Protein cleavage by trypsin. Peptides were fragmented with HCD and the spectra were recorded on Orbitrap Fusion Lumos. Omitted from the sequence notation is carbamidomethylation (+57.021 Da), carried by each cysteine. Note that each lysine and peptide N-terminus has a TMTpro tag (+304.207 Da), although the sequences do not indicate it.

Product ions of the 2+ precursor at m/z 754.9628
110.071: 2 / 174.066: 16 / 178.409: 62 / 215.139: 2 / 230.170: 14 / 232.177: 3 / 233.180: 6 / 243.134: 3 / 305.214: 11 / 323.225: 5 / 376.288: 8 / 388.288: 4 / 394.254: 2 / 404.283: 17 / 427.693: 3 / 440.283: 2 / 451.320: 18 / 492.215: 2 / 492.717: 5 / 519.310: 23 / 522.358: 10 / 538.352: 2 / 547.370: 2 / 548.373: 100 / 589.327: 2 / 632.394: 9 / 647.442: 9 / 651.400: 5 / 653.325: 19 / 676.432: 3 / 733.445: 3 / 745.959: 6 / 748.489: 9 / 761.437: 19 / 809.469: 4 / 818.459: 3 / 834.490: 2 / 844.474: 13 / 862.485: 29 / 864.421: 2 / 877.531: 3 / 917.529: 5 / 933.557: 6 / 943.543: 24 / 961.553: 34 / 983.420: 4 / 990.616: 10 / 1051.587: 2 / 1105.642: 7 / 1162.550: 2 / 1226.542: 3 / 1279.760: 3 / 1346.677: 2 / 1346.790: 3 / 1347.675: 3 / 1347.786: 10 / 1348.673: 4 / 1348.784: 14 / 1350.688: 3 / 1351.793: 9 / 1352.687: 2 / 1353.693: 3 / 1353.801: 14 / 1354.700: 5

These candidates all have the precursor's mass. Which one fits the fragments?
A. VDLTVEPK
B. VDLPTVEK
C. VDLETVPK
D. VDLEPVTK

C fits best.

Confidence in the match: 0.99
Annotated peaks:
451.32: y1+
548.37: y2+
647.44: y3+
748.49: y4+
877.53: y5+
990.62: y6+
1105.64: y7+
404.28: b1+
519.31: b2+
632.39: b3+
761.44: b4+
862.49: b5+
961.55: b6+
844.47: b5-H2O+
943.54: b6-H2O+
376.29: a1+
733.45: a4+
834.49: a5+
933.56: a6+
745.96: prec-H2O++
215.14: internal-LE-CO
243.13: internal-LE
305.21: cleaved tag